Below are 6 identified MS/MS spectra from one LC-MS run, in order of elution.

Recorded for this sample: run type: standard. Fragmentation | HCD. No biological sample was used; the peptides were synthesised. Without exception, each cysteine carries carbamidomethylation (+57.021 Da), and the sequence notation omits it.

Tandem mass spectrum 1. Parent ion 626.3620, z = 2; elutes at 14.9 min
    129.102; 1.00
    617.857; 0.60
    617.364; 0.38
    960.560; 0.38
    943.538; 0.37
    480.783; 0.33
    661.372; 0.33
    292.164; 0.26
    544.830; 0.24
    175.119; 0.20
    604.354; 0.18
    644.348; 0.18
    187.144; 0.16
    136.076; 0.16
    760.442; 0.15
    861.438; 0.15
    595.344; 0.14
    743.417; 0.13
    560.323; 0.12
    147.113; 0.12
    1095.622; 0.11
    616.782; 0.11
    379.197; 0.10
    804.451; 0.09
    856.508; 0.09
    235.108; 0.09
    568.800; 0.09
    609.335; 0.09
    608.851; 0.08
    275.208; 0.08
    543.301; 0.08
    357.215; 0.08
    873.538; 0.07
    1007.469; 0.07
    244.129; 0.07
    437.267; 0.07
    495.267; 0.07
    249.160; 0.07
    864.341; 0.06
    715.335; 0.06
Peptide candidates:
#1 YKSLVTGTRAR (prob. 99%)
Explained peaks:
136.076	immonium Y
175.119	y1
292.164	b2
379.197	b3
437.267	y8++
480.783	y9++
495.267	b9-NH3++
543.301	y5-NH3
544.830	y10++
560.323	y5
617.364	p-H2O++
617.857	p-NH3++
644.348	y6-NH3
661.372	y6
743.417	y7-NH3
760.442	y7
856.508	y8-NH3
943.538	y9-NH3
960.560	y9

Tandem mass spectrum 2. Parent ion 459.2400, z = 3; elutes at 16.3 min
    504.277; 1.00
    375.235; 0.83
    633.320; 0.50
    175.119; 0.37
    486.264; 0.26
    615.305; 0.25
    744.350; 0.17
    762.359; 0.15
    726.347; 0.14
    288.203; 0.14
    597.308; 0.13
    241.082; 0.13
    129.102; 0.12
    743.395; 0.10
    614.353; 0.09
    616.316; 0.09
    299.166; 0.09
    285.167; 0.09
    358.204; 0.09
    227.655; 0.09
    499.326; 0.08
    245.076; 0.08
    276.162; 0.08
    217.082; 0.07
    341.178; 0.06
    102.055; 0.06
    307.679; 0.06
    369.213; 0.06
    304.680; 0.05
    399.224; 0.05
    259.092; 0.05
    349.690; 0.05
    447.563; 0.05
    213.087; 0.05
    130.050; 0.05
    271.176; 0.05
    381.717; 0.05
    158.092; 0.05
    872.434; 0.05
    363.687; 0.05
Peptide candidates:
#1 KKELDEEESIR (prob. 99%)
Explained peaks:
102.055	immonium E
129.102	b2++
158.092	y1-NH3
175.119	y1
217.082	ES internal
241.082	EE-H2O internal
245.076	DE internal
259.092	EE internal
271.176	y2-NH3
288.203	y2
299.166	b5-NH3++
307.679	b5++
363.687	b6-NH3++
369.213	b3-NH3
375.235	y3
486.264	y4-H2O
499.326	b4
504.277	y4
614.353	b5
615.305	y5-H2O
633.320	y5
743.395	b6
744.350	y6-H2O
762.359	y6
872.434	b7

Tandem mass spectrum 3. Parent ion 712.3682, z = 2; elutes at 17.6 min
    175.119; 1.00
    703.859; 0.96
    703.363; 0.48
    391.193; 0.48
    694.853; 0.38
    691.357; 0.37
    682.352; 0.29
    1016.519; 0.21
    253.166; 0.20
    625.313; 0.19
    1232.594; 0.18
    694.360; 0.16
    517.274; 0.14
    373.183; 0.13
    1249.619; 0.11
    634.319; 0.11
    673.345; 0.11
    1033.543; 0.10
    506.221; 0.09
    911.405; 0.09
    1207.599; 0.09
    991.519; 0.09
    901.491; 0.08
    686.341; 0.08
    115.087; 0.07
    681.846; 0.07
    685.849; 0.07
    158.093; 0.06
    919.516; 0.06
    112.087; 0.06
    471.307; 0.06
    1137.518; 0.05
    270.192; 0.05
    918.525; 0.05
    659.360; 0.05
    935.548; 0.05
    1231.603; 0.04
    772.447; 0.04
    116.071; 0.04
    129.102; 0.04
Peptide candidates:
#1 IRSRYLEDTDR (prob. 99%)
Explained peaks:
112.087	immonium R-NH3
158.093	y1-NH3
175.119	y1
253.166	b2-NH3
270.192	b2
373.183	y3-H2O
391.193	y3
506.221	y4
517.274	b8++
625.313	b10++
659.360	b5-NH3
703.363	p-H2O++
703.859	p-NH3++
772.447	b6-NH3
901.491	b7-NH3
911.405	y7
918.525	b7
1016.519	b8-NH3
1033.543	b8
1137.518	y9-NH3
1231.603	b10-H2O
1232.594	b10-NH3
1249.619	b10

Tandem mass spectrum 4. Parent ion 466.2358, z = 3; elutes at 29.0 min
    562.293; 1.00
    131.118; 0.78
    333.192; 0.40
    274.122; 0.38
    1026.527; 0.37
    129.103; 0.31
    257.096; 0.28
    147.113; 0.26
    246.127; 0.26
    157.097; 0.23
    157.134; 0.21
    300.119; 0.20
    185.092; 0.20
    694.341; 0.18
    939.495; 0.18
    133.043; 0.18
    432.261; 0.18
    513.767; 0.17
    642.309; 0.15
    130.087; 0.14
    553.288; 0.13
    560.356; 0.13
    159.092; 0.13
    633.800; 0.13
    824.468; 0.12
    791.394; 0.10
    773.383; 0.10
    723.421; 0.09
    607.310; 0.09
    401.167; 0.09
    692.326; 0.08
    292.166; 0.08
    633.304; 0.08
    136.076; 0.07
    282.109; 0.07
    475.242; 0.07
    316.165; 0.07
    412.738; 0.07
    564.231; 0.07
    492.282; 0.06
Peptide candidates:
#1 ICPSDTYKVWK (prob. 99%)
Explained peaks:
129.103	y1-H2O
130.087	y1-NH3
133.043	immonium C(cam)
136.076	immonium Y
147.113	y1
157.097	PS-CO internal
159.092	immonium W
185.092	PS internal
246.127	a2
274.122	b2
282.109	PSD-H2O internal
292.166	YK internal
300.119	PSD internal
316.165	y2-NH3
333.192	y2
401.167	PSDT internal
412.738	y6++
432.261	y3
492.282	TYKV internal
513.767	y8++
553.288	y9-H2O++
560.356	y4
562.293	y9++
564.231	PSDTY internal
633.304	y10-H2O++
633.800	y10-NH3++
642.309	y10++
692.326	PSDTYK internal
723.421	y5
824.468	y6
939.495	y7
1026.527	y8

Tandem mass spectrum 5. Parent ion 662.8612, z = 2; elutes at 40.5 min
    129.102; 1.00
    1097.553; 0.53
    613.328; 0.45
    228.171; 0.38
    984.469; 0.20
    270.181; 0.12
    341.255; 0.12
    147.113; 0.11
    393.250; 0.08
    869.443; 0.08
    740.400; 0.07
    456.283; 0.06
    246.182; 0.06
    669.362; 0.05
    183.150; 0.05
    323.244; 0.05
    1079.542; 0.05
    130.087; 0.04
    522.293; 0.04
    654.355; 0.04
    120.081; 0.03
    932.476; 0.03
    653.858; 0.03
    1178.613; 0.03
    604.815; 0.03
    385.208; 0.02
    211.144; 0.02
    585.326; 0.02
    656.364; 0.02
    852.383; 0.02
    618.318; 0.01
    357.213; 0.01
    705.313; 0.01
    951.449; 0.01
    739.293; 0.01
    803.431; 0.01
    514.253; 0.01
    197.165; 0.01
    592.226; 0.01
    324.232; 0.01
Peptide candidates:
#1 VKLDEAFEFVK (prob. 99%)
Explained peaks:
120.081	immonium F
129.102	y1-H2O
130.087	y1-NH3
147.113	y1
211.144	b2-NH3
228.171	b2
246.182	y2
323.244	b3-H2O
324.232	b3-NH3
341.255	b3
357.213	KLD internal
393.250	y3
456.283	b4
522.293	y4
585.326	b5
604.815	y10-NH3++
613.328	y10++
653.858	p-H2O++
654.355	p-NH3++
656.364	b6
669.362	y5
740.400	y6
803.431	b7
869.443	y7
932.476	b8
984.469	y8
1079.542	b9
1097.553	y9
1178.613	b10

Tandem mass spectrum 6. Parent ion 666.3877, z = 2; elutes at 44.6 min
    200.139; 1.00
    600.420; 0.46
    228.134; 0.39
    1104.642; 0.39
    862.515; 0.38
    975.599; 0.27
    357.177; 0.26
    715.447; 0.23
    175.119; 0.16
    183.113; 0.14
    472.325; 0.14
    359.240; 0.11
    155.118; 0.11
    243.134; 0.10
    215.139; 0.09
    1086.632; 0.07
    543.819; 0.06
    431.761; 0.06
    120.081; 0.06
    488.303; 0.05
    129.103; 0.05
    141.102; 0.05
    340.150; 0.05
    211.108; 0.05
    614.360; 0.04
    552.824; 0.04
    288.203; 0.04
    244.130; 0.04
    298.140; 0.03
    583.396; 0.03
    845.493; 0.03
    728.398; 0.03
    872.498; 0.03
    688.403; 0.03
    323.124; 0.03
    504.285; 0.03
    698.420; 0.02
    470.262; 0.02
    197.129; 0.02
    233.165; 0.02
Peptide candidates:
#1 NIELFDKLALR (prob. 99%)
Explained peaks:
120.081	immonium F
175.119	y1
200.139	a2
211.108	b2-NH3
215.139	IE-CO internal
228.134	b2
243.134	IE internal
244.130	DK internal
288.203	y2
340.150	b3-NH3
357.177	b3
359.240	y3
431.761	y7++
470.262	b4
472.325	y4
488.303	y8++
504.285	LFDK internal
543.819	y9-H2O++
552.824	y9++
583.396	y5-NH3
600.420	y5
698.420	y6-NH3
715.447	y6
845.493	y7-NH3
862.515	y7
975.599	y8
1086.632	y9-H2O
1104.642	y9